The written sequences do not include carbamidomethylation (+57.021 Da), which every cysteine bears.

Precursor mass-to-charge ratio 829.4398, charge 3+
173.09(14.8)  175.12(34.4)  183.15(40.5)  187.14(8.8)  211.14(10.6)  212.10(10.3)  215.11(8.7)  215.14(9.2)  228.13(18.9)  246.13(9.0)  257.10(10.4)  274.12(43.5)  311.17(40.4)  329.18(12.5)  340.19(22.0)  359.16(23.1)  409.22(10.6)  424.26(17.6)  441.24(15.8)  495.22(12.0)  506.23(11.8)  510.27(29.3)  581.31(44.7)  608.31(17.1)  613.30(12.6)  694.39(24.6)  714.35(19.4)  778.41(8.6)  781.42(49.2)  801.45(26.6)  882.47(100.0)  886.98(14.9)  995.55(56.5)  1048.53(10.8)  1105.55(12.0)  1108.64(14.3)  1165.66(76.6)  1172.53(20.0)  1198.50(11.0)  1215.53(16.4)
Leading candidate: ICPIETPEGPNIGLITSLATYAR
Probability: 99%
Alternative assignments: -
Modifications: only the fixed ones; Chemical formula: C110H180N28O35S; Cleavages seen: 13 of 22; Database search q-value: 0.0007; Order not fixed by the main ion series: I1-C2, P3-E5, P7-I12, Y21-A22
Peak identities: 173.09 = internal-AT | 175.12 = y1+ | 183.15 = internal-PI-CO | 187.14 = internal-IT-CO | 211.14 = internal-PI | 212.10 = internal-PN | 215.14 = internal-IT | 228.13 = internal-NI | 246.13 = a2+ | 274.12 = b2+ | 340.19 = internal-PIE | 409.22 = y3+ | 441.24 = internal-PIET | 495.22 = internal-PEGPN | 510.27 = y4+ | 581.31 = y5+ | 608.31 = internal-PEGPNI | 613.30 = b5+ | 694.39 = y6+ | 714.35 = b6+ | 781.42 = y7+ | 882.47 = y8+ | 886.98 = y17++ | 995.55 = y9+ | 1108.64 = y10+ | 1165.66 = y11+

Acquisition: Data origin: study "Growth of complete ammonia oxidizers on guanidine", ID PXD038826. This sample is of Candidatus Nitrospira inopinata origin. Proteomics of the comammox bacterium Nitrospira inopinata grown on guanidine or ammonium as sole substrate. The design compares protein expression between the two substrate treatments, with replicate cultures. Protein cleavage by trypsin. Peptides were fragmented with HCD and the spectra were recorded on Q Exactive HF.